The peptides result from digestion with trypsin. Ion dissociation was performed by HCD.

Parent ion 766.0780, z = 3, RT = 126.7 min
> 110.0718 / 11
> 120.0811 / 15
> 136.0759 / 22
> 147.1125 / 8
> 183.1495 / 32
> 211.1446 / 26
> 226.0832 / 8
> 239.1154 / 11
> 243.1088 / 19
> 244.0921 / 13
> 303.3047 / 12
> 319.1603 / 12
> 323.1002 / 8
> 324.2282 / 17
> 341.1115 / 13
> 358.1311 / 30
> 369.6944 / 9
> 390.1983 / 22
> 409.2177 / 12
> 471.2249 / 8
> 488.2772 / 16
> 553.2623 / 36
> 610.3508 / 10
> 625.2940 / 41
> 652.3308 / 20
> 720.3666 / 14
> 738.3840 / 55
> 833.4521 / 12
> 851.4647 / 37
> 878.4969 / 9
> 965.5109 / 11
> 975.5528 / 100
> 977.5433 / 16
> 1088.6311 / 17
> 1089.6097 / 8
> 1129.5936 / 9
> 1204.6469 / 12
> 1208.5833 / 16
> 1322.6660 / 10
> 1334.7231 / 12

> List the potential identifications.
#1 HTAVTDLLNQDLPILVYAGDK - confident

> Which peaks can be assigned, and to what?
110.0718 = imm(H) | 136.0759 = imm(Y) | 147.1125 = y(1) | 183.1495 = internal-LP-CO | 211.1446 = internal-LP | 239.1154 = b(2) | 243.1088 = internal-NQ | 244.0921 = internal-QD | 319.1603 = y(3) | 324.2282 = internal-LPI | 369.6944 = b(7)++ | 390.1983 = y(4) | 409.2177 = b(4) | 488.2772 = y(9)++ | 553.2623 = y(5) | 625.2940 = b(6) | 652.3308 = y(6) | 720.3666 = b(7)-H2O | 738.3840 = b(7) | 833.4521 = b(8)-H2O | 851.4647 = b(8) | 878.4969 = y(8) | 965.5109 = b(9) | 975.5528 = y(9) | 1088.6311 = y(10) | 1208.5833 = b(11)

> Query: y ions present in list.
y1, y3, y4, y5, y6, y8, y9 and y10.